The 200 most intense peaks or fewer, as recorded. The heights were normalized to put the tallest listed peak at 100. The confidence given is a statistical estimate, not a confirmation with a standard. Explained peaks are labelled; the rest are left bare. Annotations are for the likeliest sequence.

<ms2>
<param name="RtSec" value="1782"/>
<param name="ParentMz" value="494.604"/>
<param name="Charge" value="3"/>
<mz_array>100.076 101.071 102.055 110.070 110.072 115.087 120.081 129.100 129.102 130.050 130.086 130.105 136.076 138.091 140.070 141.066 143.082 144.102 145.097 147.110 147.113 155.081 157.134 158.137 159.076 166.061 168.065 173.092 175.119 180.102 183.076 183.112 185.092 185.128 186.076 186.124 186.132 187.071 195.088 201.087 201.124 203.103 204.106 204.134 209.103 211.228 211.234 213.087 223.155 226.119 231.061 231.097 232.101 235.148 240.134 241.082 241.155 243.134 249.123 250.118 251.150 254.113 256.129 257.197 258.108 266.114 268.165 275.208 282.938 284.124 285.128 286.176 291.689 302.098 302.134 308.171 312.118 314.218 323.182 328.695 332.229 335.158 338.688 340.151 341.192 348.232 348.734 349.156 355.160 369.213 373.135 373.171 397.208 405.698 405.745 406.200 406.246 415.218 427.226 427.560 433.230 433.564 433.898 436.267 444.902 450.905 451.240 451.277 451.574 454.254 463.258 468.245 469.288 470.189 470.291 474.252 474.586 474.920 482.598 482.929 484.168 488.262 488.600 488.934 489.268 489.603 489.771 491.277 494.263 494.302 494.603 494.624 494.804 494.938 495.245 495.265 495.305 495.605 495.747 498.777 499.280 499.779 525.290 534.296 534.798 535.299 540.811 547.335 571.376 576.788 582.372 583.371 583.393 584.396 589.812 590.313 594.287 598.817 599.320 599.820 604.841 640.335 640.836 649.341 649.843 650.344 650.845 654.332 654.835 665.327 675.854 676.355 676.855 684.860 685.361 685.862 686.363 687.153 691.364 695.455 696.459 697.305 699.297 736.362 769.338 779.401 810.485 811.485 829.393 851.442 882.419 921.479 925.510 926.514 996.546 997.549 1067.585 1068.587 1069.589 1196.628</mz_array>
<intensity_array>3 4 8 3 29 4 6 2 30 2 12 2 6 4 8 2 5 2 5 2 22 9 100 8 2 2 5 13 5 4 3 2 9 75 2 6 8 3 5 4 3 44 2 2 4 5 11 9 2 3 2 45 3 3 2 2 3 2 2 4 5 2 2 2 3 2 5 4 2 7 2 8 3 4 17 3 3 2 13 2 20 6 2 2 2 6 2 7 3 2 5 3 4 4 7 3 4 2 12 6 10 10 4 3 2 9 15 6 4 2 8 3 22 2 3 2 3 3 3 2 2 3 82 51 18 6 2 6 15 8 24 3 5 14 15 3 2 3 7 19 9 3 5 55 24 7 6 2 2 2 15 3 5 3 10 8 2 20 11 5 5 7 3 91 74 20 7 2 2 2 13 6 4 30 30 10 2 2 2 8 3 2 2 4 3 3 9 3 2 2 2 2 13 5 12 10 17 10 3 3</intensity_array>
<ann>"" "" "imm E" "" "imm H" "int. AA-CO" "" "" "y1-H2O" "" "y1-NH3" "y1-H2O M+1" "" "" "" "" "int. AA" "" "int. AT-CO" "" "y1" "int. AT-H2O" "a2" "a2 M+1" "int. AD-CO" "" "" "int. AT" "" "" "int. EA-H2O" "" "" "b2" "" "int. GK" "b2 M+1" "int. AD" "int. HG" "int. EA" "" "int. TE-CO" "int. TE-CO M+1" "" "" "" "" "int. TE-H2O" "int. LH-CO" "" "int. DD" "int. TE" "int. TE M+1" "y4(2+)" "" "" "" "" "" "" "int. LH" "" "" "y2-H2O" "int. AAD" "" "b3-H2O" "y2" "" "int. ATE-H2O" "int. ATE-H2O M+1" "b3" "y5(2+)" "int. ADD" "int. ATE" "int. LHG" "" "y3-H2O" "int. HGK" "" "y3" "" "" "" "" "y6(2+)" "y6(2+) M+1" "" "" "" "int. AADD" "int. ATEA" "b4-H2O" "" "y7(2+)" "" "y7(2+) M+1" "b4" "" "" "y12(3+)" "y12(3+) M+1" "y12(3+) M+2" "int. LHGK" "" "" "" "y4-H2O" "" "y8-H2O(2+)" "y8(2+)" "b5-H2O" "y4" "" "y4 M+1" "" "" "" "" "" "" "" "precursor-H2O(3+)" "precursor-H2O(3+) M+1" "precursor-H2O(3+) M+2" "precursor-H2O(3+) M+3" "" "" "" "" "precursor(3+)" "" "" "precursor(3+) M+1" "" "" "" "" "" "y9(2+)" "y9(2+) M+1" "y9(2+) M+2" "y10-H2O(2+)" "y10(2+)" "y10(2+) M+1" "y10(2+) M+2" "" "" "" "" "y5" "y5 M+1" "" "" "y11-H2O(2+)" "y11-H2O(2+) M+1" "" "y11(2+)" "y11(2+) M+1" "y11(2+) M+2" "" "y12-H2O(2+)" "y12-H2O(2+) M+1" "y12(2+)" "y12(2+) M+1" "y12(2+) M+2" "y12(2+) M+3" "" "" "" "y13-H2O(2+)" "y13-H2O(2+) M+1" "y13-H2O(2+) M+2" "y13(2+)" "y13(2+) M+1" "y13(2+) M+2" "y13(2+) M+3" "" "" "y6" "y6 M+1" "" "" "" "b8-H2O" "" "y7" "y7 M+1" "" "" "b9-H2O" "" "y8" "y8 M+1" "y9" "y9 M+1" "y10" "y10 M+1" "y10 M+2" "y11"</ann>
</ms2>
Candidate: LATEAADDILHGKK
Match probability: 99%
Competing matches: n/a
Modified residues: none | Formula: C64H108N18O22 | Backbone bonds with an ion: 13 of 13 | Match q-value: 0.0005 | Species: Bacillus subtilis | Observed mass: 1480.790 Da

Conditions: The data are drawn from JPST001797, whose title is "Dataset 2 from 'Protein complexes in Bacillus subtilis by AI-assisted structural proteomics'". Taxon: Bacillus subtilis subsp. subtilis str. 168. Whole-cell crosslinking mass spectrometry maps protein-protein interactions in Bacillus subtilis. Cells were crosslinked in suspension with the cleavable crosslinker DSSO, lysed, and this dataset covers the cell debris (insoluble) proteome, digested, enriched and fractionated by strong cation exchange and peptide size exclusion chromatography. Interactions were used to validate AlphaFold-Multimer structural models. The proteins were cleaved with trypsin. Tandem mass spectra were obtained on Q Exactive HF.